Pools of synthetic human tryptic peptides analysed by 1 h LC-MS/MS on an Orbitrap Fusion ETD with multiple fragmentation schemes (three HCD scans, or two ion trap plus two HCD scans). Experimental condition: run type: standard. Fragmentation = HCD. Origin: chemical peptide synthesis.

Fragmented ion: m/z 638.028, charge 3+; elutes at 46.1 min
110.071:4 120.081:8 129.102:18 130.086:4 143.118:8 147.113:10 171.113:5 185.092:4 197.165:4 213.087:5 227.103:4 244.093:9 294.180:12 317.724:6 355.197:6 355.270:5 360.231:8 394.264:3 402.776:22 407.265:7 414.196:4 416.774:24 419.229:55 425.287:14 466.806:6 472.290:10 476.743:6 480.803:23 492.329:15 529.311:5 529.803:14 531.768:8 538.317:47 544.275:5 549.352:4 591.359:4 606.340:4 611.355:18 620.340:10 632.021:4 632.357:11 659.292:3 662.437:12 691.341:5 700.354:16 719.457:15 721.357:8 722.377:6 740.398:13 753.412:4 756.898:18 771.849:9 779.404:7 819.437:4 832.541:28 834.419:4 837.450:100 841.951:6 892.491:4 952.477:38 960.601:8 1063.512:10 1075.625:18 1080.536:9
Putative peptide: KLLHGLGLQDPEGFLFK, 99%
Modifications: none | Molecular formula: C91H142N22O23 | Calculated mass: 1911.0618 Da | Backbone bonds with an ion: 14 of 16 | Order not shown by the fragments: G13-F14
What each peak is:
imm H 110.071
imm F 120.081
y1-18 129.102
y1-17 130.086
internal-GL-28 143.118
y1 147.113
internal-GL 171.113
internal-DP-28 185.092
internal-DP 213.087
internal-PE 227.103
internal-QD 244.093
y2 294.180
b3 355.270
b7^2+ 360.231
y3 407.265
internal-GLQD 414.196
b8^2+ 416.774
y7^2+ 419.229
b9-17^2+ 472.290
y8^2+ 476.743
b9^2+ 480.803
b4 492.329
b10-18^2+ 529.311
b10-17^2+ 529.803
y9-18^2+ 531.768
b10^2+ 538.317
internal-PEGFL 544.275
b5 549.352
y5 611.355
p-18^3+ 632.021
p-17^3+ 632.357
b6 662.437
internal-PEGFLF 691.341
b7 719.457
y6 740.398
b14^2+ 753.412
y14^2+ 779.404
y7-18 819.437
b8 832.541
y7 837.450
y16^2+ 892.491
y8 952.477
b9 960.601
y9-17 1063.512
b10 1075.625
y9 1080.536